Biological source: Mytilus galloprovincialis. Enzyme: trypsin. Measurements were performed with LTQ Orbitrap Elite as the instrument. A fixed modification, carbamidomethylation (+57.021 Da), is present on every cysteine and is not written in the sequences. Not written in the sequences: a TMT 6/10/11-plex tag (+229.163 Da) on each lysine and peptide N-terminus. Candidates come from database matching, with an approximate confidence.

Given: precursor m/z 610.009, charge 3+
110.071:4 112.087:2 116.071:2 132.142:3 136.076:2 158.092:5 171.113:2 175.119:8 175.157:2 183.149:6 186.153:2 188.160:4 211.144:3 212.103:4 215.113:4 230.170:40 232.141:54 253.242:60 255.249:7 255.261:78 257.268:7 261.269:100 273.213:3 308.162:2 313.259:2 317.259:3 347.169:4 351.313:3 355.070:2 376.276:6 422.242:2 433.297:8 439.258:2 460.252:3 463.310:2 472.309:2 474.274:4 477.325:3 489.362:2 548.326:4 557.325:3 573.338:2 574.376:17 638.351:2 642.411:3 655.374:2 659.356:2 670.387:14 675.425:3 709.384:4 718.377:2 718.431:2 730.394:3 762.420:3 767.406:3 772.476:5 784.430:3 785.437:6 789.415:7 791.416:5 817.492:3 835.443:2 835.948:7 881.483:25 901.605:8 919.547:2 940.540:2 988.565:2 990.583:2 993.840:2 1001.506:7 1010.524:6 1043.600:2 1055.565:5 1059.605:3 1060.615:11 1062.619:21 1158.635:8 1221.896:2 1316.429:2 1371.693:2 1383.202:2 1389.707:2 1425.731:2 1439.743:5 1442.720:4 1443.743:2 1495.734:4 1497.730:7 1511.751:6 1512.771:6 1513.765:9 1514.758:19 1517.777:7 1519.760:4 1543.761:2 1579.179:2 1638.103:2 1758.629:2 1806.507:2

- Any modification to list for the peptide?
  No.

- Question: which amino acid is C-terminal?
  It is arginine (R).

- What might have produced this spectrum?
  - ACKEPNPIIDGR (secure, 99%)

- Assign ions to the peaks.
  175.119 y1 | 232.141 y2 | 347.169 y3 | 460.252 y4 | 573.338 y5 | 670.387 y6 | 784.430 y7 | 881.483 y8 | 1010.524 y9 | 474.274 b4++ | 1158.635 b6 | 158.092 y1-NH3 | 215.113 y2-NH3 | 767.406 y7-NH3 | 273.213 a1 | 112.087 immonium R-NH3 | 230.170 intact tag

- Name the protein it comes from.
  RRM domain-containing protein (MGAL_10B021786, A0A8B6DGQ5), residues 70 to 81.

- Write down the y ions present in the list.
  y1, y2, y3, y4, y5, y6, y7, y8 and y9.

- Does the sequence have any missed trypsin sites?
  1 left uncut: after K3.